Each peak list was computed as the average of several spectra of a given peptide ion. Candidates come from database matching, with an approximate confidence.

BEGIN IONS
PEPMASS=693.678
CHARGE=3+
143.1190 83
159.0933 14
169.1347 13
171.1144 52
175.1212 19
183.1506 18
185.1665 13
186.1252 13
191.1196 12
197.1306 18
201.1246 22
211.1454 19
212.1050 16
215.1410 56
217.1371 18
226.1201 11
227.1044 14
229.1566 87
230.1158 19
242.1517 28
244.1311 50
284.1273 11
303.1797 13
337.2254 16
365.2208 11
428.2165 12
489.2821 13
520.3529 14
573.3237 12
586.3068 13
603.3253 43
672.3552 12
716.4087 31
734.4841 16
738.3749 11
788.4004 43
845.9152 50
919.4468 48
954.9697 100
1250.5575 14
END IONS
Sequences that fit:
1. GIAFDTMLESYILNSVAGR and a sodium ion in place of a proton (+21.982 Da), position not fixed by the fragments (very strong, 99%)
Protein: DNA polymerase I (polA, P00582) | Protein positions: 437-455
Ions assigned:
175.1212,y1+
303.1797,y3+
489.2821,y5+
603.3253,y6+
716.4087,y7+
672.3552,y12++
788.4004,y14++
845.9152,y15++
919.4468,y16++
954.9697,y17++
171.1144,b2+
242.1517,b3+
1250.5575,b11+
143.1190,a2+

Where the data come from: The biological material was derived from Escherichia coli. Precursors were fragmented using HCD.